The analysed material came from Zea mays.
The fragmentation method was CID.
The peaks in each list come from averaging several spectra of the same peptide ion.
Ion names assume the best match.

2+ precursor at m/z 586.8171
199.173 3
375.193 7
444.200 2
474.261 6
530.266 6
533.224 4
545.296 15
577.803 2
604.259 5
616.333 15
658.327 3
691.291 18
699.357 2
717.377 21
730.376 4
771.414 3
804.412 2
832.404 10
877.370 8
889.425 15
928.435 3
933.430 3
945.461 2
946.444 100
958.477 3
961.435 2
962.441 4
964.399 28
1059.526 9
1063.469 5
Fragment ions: 375.193 = y3 | 474.261 = y4 | 545.296 = y5 | 616.333 = y6 | 717.377 = y7 | 832.404 = y8 | 889.425 = y9 | 946.444 = y10 | 1059.526 = y11 | 530.266 = y11++ | 699.357 = b8 | 928.435 = y10-H2O | 577.803 = prec-H2O++
First choice: LLGGDTAAVAER
Probability: 0.99
Mods: none | Molecular formula: C49H85N15O18 | Explained intensity: 68% | Cleavages seen: 9 of 11 | Stretches of unproven order: A10-R12